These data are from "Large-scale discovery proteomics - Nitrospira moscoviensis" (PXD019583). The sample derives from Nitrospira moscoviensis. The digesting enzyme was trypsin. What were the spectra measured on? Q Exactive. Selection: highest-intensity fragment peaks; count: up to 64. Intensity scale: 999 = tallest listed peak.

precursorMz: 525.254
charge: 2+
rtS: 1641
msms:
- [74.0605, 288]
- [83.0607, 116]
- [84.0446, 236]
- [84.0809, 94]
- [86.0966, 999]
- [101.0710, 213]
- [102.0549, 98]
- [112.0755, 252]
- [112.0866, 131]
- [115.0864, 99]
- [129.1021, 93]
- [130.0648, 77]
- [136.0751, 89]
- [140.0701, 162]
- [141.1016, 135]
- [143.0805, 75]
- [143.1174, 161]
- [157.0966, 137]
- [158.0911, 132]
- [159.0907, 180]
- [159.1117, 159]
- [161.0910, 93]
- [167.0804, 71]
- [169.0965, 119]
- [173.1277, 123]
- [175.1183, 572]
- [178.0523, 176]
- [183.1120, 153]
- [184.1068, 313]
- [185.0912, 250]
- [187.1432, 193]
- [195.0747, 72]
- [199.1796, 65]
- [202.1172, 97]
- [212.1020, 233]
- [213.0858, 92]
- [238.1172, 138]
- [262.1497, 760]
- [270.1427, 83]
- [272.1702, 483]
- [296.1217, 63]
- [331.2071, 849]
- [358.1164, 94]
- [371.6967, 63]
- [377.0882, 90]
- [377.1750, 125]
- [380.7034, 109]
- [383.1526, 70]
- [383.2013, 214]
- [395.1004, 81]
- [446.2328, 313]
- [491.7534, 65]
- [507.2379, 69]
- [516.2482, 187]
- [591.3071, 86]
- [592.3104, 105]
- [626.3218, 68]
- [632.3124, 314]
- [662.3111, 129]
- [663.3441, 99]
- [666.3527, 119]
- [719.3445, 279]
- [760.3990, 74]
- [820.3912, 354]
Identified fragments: [(175.1183, "y1 +R"), (331.2071, "y3 +GV"), (446.2328, "y4 +D"), (632.3124, "y5 +W"), (719.3445, "y6 +S"), (820.3912, "y7 +T"), (158.0911, "y1-NH3"), (212.1020, "b2-H2O"), (213.0858, "b2-NH3"), (101.0710, "a1"), (202.1172, "a2"), (516.2482, "parent-H2O(2+)"), (74.0605, "imm(T)"), (84.0446, "imm(Q-NH3)"), (112.0866, "imm(R-NH3)"), (159.0907, "imm(W)")]
Peptide matches:
1) QTTSWDGVR | 99%
Monoisotopic mass: 1048.4938 Da
Share of listed intensity explained: 37%
Bond coverage: 6 of 8
Taxon: Nitrospira moscoviensis
Precursor neutral mass: 1048.493 Da
Order not fixed by the main ion series: Q1-T2, G7-V8